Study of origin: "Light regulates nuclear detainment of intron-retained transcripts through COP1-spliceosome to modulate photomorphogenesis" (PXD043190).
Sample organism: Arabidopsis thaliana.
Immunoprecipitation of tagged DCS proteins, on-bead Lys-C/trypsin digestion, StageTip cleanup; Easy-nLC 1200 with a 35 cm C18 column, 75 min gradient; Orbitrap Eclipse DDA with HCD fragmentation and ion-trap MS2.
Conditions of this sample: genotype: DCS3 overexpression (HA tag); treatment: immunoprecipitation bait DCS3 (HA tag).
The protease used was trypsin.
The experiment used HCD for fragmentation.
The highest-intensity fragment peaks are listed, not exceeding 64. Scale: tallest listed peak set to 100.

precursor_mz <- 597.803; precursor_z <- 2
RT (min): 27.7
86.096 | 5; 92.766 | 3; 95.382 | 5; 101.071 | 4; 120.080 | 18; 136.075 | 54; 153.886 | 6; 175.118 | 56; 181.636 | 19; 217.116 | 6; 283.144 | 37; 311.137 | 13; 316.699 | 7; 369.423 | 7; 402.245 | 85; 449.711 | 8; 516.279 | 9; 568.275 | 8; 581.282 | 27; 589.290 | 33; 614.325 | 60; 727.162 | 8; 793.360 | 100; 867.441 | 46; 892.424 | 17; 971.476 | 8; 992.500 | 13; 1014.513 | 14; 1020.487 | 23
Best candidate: YFNRPDVQR - 0.99
Chemical formula: C53H79N17O15
Intensity explained: 84%
Precursor neutral mass: 1193.591 Da
Fragment assignments:
m/z 101.071: immonium Q
m/z 120.080: immonium F
m/z 136.075: immonium Y
m/z 175.118: y1
m/z 283.144: a2
m/z 311.137: b2
m/z 402.245: y3
m/z 581.282: b4
m/z 589.290: precursor-NH3^2
m/z 614.325: y5
m/z 793.360: b6
m/z 867.441: y7-NH3
m/z 892.424: b7
m/z 1014.513: y8-NH3
m/z 1020.487: b8